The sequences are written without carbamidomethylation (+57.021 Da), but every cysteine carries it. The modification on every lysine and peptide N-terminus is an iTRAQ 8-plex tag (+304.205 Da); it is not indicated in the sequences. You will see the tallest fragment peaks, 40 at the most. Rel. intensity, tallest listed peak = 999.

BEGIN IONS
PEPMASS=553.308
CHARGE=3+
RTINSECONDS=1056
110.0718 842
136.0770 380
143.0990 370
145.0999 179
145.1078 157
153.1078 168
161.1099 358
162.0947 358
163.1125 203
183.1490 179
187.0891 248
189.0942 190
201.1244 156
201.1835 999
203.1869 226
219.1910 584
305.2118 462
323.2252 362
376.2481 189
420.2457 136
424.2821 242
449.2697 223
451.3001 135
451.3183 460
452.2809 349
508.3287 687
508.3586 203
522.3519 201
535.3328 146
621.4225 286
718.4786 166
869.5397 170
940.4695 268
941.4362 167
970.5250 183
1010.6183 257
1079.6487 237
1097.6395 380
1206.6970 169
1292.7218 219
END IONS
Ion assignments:
305.2118  whole tag
451.3183  y1
452.2809  b1
621.4225  y3
940.4695  b6
424.2821  a1
718.4786  y4
Sequence: FTGTNDPLGK (99%)
Modifications: only the fixed ones; Elemental formula: C60[13C]14H120N18[15N]2O22; Source protein: NAD(P)-binding domain-containing protein (Ahy_A03g010360, A0A445DLX2); Location: 54-63; Organism: Arachis hypogaea; Measured neutral mass: 1656.902 Da; Order not fixed by the main ion series: T2-D6, L8-G9

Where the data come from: Species of origin: Arachis hypogaea. The sample: run type: fraction series; material: shell; extract: high-pH reversed-phase peptide fraction; itraq channels: mixed treatment conditions. The protein sample was treated with trypsin for digestion. Measurements were performed with TripleTOF 5600 as the instrument.